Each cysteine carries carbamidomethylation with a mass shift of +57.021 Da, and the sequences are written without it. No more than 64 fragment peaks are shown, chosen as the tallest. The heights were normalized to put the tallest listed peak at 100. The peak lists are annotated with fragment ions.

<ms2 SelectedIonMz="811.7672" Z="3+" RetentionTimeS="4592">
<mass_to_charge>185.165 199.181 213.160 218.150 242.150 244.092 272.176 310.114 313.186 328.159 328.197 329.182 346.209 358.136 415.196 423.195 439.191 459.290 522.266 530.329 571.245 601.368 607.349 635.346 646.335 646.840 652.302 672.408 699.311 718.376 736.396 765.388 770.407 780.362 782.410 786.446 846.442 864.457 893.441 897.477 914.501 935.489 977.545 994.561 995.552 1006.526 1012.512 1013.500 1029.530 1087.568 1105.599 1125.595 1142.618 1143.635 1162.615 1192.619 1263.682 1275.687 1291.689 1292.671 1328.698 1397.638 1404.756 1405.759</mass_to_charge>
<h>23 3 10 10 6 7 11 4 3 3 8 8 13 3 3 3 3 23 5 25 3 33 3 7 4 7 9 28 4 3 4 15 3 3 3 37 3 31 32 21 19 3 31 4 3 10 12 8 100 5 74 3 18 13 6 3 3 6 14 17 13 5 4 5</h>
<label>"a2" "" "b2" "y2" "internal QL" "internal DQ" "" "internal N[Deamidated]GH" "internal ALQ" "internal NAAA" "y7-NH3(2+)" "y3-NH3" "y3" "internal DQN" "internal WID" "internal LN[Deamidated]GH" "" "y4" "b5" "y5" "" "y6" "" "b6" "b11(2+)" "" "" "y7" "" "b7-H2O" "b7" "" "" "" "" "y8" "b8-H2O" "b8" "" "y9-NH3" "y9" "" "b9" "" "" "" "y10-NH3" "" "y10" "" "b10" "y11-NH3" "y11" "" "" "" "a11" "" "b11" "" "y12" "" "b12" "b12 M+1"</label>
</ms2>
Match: VLN[Deamidated]GHLTQLQWIDQNAAALQAK (95%)
Formula: C108H173N31O33 | Theoretical neutral mass: 2432.2812 Da | Mass error: -0.6 ppm | From protein: Nucleoporin NSP1 (SMACR_00627, A0A8S8ZWC7) | Position in protein: 624-645 | Observed mass: 2432.280 Da

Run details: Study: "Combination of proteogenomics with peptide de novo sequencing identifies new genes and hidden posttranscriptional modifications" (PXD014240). organism=Sordaria macrospora. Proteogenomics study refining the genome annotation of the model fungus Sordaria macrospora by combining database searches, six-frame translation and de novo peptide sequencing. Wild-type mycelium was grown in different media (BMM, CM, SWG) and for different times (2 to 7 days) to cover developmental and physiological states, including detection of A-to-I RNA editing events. Sample conditions: strain: R19027 (wild type); genotype: wild type; genome: PRJNA391581; material: mycelium; time: 7 days; medium: BMM liquid medium; method: trypsin digestion, pH 8. The protease here was trypsin.